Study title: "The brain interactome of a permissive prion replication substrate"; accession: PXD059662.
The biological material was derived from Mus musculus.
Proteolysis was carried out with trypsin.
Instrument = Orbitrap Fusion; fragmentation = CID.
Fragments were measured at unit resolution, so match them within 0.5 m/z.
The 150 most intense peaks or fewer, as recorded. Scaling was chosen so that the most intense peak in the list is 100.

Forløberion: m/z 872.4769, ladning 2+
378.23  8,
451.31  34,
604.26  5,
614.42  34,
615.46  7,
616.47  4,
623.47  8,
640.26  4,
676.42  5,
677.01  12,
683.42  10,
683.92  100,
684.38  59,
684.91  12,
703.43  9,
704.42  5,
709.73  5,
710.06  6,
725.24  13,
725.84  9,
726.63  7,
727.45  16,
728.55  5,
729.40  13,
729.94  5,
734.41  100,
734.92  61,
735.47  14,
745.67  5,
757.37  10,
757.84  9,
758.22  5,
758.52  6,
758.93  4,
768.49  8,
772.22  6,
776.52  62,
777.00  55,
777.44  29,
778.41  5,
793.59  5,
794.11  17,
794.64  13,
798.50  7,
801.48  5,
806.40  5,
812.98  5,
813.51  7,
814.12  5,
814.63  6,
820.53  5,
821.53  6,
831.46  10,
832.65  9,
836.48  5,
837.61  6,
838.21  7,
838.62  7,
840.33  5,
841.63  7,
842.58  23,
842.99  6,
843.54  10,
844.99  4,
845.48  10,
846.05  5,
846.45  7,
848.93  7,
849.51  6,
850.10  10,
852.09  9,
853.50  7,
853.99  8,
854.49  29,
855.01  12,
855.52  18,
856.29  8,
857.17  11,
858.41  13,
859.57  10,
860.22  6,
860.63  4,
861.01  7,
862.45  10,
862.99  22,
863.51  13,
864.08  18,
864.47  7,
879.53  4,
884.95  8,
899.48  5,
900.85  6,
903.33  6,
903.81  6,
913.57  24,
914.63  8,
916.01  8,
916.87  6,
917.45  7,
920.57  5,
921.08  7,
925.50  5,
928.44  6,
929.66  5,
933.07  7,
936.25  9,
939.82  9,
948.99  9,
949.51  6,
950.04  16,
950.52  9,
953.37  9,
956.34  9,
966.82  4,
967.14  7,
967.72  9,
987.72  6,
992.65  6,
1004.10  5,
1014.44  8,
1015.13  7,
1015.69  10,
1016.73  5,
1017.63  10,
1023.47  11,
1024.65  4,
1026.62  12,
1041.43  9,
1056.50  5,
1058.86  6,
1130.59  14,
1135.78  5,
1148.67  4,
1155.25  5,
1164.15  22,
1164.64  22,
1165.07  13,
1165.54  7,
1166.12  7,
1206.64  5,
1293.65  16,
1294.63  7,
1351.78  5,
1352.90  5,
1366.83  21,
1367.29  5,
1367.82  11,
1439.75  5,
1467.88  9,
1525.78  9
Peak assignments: 451.31 -> y1; 614.42 -> y2; 727.45 -> y3; 842.58 -> y4; 913.57 -> y5; 1026.62 -> y6; 1366.83 -> y9; 683.92 -> y9 2+; 1467.88 -> y10; 734.41 -> y10 2+; 378.23 -> b3; 831.46 -> b7; 1017.63 -> b9; 1130.59 -> b10; 1293.65 -> b11; 813.51 -> b7-H2O; 863.51 -> parent-H2O 2+; 615.46 -> y2 isotope; 728.55 -> y3 isotope; 914.63 -> y5 isotope; 1294.63 -> b11 isotope
Putative IDs:
1) YITPDQLADLYK[+304.2054] - almost certain, 99%
Modified residues: an iTRAQ 8-plex tag on K12
Error: -0.3 ppm
Bonds covered: 8 of 11
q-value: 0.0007
From protein: Alpha-enolase (Eno1, P17182)
Species: Mus musculus